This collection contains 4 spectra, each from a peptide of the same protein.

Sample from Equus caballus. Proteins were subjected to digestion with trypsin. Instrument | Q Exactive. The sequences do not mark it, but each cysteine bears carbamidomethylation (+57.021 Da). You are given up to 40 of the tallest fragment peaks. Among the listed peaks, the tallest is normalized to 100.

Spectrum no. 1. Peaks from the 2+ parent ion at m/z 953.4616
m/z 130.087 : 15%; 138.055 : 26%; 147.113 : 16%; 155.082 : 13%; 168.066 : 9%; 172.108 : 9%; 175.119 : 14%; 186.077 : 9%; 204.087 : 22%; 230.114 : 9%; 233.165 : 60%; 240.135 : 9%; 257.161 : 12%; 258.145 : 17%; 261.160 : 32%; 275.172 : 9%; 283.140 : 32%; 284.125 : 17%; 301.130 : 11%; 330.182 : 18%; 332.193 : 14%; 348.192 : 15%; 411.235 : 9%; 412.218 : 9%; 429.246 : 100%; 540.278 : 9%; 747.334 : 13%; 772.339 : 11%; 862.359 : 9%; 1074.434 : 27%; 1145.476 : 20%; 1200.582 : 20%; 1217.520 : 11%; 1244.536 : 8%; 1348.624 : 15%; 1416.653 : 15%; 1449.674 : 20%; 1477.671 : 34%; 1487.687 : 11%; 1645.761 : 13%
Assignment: FLSAATDGNRWEEPGQK 99%
Peak labels: 429.246 is y4, 233.165 is a2, 1477.671 is b13, 261.160 is b2, 283.140 is int PGQ, 1449.674 is a13, 1200.582 is y10, 330.182 is b3-H2O, 284.125 is int EPG, 258.145 is y2-NH3, 147.113 is y1, 1348.624 is b12, 348.192 is b3, 1416.653 is y12, 130.087 is y1-NH3, 332.193 is y3, 155.082 is int PG, 1645.761 is y15, 257.161 is y2-H2O, 1487.687 is y13, 275.172 is y2, 230.114 is int SAA, 412.218 is y4-NH3, 540.278 is y5-H2O, 411.235 is y4-H2O

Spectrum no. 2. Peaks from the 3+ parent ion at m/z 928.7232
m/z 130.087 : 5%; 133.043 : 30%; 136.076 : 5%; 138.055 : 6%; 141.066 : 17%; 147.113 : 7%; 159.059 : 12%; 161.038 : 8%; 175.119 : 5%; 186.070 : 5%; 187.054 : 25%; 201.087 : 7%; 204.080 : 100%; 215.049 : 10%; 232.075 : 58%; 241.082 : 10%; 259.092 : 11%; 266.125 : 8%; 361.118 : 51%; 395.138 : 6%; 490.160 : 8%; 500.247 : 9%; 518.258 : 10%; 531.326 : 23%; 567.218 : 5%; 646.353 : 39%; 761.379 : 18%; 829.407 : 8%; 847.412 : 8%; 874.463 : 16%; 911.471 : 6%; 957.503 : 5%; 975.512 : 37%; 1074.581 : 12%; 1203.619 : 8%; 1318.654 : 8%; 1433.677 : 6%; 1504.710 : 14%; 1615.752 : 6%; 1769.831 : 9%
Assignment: CAEESCFMHQADDEVTLDDRLDK 99%
Peak labels: 204.080 is a2, 232.075 is b2, 361.118 is b3, 646.353 is y5, 975.512 is y8, 133.043 is a1, 531.326 is y4, 761.379 is y6, 874.463 is y7, 1504.710 is y13, 1074.581 is y9, 259.092 is int EE, 241.082 is int EE-H2O, 500.247 is int LDDR, 1769.831 is y15, 1318.654 is y11, 266.125 is int HQ, 490.160 is b4, 1203.619 is y10, 147.113 is y1, 201.087 is int AE, 1615.752 is y14-NH3, 395.138 is int SCF, 1433.677 is y12, 957.503 is y8-H2O, 130.087 is y1-NH3

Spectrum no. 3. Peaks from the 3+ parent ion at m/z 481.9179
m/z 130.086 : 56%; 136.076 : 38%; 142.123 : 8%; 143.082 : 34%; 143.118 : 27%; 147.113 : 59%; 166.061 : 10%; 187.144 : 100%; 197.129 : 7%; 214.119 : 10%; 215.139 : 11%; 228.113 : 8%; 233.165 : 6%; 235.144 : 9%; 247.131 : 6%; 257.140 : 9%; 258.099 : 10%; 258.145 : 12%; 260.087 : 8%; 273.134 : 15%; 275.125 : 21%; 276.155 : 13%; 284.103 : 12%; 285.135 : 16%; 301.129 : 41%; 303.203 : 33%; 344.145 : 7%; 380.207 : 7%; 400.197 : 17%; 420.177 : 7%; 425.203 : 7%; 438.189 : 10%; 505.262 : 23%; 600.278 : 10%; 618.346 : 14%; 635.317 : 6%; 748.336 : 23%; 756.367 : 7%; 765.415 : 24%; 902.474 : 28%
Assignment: AAVYHHFISDGVK 99%
Peak labels: 147.113 is y1, 130.086 is y1-NH3, 301.129 is int YH, 136.076 is immonium Y, 143.082 is b2, 303.203 is y3, 902.474 is y8, 765.415 is y7, 505.262 is y5, 275.125 is int HH, 400.197 is int VYH, 285.135 is int HF, 273.134 is int YH-CO, 618.346 is y6, 438.189 is int YHH, 257.140 is int HF-CO, 260.087 is int SDG, 247.131 is int HH-CO

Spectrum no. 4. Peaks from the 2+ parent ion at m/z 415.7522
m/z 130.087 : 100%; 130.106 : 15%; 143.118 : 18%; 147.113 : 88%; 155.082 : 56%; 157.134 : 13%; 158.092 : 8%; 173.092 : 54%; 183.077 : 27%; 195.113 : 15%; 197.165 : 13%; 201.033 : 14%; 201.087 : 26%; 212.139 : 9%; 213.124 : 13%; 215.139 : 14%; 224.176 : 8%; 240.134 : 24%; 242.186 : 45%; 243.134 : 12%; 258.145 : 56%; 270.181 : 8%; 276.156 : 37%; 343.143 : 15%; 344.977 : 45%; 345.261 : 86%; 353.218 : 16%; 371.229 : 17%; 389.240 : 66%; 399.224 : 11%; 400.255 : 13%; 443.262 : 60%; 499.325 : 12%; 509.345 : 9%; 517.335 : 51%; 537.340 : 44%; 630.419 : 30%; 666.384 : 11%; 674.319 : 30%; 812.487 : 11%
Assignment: EALKLEK 99%
Peak labels: 130.087 is y1-NH3, 147.113 is y1, 389.240 is y3, 258.145 is y2-H2O, 173.092 is a2, 517.335 is y4, 242.186 is int LK, 537.340 is b5-H2O, 276.156 is y2, 630.419 is y5, 183.077 is b2-H2O, 201.087 is b2, 371.229 is y3-H2O, 215.139 is int LE-CO, 213.124 is b4-NH3^2, 499.325 is y4-H2O, 243.134 is int LE, 666.384 is b6-H2O

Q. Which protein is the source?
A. Complement C3 (C3, F7BTW7).